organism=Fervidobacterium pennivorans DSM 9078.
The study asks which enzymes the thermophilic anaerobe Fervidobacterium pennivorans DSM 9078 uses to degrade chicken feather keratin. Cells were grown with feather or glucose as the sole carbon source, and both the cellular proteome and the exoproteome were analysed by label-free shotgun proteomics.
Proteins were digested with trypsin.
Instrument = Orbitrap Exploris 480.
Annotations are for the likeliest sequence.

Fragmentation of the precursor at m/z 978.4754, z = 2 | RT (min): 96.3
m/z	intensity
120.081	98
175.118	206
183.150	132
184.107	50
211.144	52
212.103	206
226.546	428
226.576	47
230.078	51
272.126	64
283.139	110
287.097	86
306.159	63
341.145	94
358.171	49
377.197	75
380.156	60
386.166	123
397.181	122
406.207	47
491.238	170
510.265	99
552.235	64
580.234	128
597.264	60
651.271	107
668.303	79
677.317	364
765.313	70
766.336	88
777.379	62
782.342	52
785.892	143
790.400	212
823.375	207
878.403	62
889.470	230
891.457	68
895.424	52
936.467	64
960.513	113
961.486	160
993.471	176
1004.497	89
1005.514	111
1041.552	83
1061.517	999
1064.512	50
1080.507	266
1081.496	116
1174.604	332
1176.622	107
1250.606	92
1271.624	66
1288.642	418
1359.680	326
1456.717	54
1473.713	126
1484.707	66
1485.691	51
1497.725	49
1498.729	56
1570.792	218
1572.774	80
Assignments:
y1 +R: 175.118
y2 +M: 306.159
y3 +A: 377.197
y4 +N: 491.238
y5 +W: 677.317
y6 +I: 790.400
y7 +V: 889.470
y8 +D: 1004.497
y9 +G: 1061.517
y10 +I: 1174.604
y11 +N: 1288.642
y12 +A: 1359.680
y13 +N: 1473.713
y14 +P: 1570.792
y14^2+: 785.892
b3 +VGD: 272.126
b4 +N: 386.166
b6 +PN: 597.264
b7 +A: 668.303
b8 +N: 782.342
b9 +I: 895.424
y11-NH3: 1271.624
y14-NH3^2+: 777.379
b6-NH3: 580.234
b7-NH3: 651.271
b8-NH3: 765.313
b9-NH3: 878.403
a4: 358.171
NP-CO internal: 184.107
NP internal: 212.103
DN internal: 230.078
PNA internal: 283.139
GDN internal: 287.097
NPNA internal: 397.181
PNANI internal: 510.265
Plausible peptides:
- VGDNPNANIGDVIWNAMR	99%
Elemental formula: C83H130N26O27S
Monoisotopic mass: 1954.9319 Da
Precursor error: +2.2 ppm
Bond coverage: 15 of 17
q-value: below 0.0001